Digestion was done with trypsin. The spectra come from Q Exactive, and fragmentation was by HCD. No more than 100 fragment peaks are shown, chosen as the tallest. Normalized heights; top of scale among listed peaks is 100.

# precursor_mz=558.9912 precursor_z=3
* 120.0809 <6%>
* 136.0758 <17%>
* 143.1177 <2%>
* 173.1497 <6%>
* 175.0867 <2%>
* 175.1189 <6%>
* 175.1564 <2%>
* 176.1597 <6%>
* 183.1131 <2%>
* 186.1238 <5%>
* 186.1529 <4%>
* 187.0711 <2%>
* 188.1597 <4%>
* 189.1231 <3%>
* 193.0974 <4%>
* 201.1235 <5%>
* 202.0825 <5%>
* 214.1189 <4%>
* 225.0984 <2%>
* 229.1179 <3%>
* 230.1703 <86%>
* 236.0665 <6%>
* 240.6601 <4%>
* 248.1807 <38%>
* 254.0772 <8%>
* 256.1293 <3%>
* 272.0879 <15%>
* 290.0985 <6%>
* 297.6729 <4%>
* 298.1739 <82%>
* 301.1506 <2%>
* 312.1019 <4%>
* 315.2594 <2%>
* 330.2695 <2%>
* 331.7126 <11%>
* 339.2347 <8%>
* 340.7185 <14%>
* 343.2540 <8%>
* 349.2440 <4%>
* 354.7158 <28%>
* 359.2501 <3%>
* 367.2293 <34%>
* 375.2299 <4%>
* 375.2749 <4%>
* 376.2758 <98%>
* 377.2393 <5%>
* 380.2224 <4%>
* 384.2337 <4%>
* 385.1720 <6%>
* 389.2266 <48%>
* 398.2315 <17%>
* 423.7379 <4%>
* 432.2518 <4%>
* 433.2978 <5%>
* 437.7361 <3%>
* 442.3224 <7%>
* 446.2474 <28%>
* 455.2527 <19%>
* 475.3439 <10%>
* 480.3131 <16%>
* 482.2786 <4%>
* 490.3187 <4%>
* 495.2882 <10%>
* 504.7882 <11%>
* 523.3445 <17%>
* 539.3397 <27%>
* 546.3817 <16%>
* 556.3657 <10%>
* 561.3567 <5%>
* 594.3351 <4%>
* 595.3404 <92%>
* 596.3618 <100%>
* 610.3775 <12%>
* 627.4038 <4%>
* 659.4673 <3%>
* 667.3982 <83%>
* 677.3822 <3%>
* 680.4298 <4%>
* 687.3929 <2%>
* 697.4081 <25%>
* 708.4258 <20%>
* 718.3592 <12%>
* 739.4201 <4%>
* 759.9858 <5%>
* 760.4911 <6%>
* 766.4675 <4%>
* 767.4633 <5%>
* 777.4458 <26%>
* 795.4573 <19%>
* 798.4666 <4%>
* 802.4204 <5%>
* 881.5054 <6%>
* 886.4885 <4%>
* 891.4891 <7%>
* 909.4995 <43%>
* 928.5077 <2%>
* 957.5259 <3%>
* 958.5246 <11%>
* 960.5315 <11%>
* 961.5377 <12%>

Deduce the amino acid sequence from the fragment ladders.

Precursor neutral mass is 1673.952 Da (m/z 558.9912, charge state 3+).

y ladder as read from the C-terminus, with water plus a proton (19.018) as the base:
y1 376.2758: +357.2580 = K(+229.16)
y2 539.3397: +163.0639 = Y
y3 596.3618: +57.0221 = G
y4 667.3982: +71.0364 = A
y5 766.4675: +99.0693 = V
MH+ exceeds the last y ion by 908.49, corresponding to a stretch that the mass alone does not identify

b ions, from the N-terminus, starting at a proton (1.007):
b1 367.2293: +366.2220 = H with the terminal +229.16
b2 480.3131: +113.0838 = L/I
b3 595.3404: +115.0273 = D
b4 708.4258: +113.0854 = L/I
b5 795.4573: +87.0315 = S
b6 909.4995: +114.0422 = N

Sequence matched: [TMT6plex]-HLDLSNVAGYK[TMT6plex] (theoretical mass 1673.951 Da). The ladders do not distinguish L from I.

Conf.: high
What each peak is: Imm-Y 136.0758, LS-18 internal 183.1131, NV-28 internal 186.1238, LS internal 201.1235, SN internal 202.0825, NV internal 214.1189, LD internal 229.1179, whole tag 230.1703, b2(2+) 240.6601, b3(2+) 298.1739, SNV internal 301.1506, a1 339.2347, b4(2+) 354.7158, y1-17 359.2501, b1 367.2293, y1 376.2758, b5-18(2+) 389.2266, b5(2+) 398.2315, b6-18(2+) 446.2474, b6(2+) 455.2527, b2 480.3131, b7(2+) 504.7882, y2 539.3397, b3 595.3404, y3 596.3618, y4 667.3982, a4 680.4298, b4 708.4258, y5 766.4675, a5 767.4633, b5-18 777.4458, b5 795.4573, a6 881.5054, b6-18 891.4891, b6 909.4995